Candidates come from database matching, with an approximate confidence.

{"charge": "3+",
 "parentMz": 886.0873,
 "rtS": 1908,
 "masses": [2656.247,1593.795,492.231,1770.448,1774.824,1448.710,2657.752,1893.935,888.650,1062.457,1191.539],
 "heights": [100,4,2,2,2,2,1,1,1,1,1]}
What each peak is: y4 (492.231) | y10 (1062.457) | b14-H2O (1448.710) | precursor (2656.247)
Best match: RLDQGNLHTSVSSAQGQDAAQSEEK (prob. 60%) or something unlisted (prob. 40%)
Precursor neutral mass: 2655.240 Da

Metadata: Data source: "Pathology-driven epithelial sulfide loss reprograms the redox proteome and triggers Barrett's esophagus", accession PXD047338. Species sampled: Homo sapiens. Sample conditions: material: esophageal biopsy. Enzyme: trypsin. Data were collected on timsTOF Pro 2.